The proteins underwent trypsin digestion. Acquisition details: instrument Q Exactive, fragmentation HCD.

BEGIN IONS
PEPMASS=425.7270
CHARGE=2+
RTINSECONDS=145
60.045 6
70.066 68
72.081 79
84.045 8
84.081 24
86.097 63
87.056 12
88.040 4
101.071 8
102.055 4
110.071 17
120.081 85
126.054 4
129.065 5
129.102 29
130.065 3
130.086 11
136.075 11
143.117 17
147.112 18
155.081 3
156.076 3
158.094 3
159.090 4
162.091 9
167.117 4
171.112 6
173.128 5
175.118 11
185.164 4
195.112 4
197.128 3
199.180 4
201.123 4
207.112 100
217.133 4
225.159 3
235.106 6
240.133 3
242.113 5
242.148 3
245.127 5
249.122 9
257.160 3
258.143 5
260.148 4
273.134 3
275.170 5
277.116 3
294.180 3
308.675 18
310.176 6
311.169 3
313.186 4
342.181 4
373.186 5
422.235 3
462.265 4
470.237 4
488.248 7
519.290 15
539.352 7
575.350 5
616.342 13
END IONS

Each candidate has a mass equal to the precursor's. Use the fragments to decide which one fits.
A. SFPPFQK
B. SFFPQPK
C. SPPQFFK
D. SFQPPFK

Choice A (SFPPFQK).

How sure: 95%
Fragment ions:
a1 60.045
immonium P 70.066
immonium Q-NH3 84.045
immonium K-NH3 84.081
immonium Q 101.071
immonium F 120.081
y1-H2O 129.102
y1-NH3 130.086
y1 147.112
internal-PP-CO 167.117
internal-PP 195.112
a2 207.112
internal-FP-CO 217.133
b2 235.106
internal-FP 245.127
y2-H2O 257.160
y2-NH3 258.143
y4(2+) 260.148
y2 275.170
y5(2+) 308.675
internal-FPP 342.181
internal-PFQ 373.186
y3 422.235
internal-PPFQ 470.237
y4 519.290
y5 616.342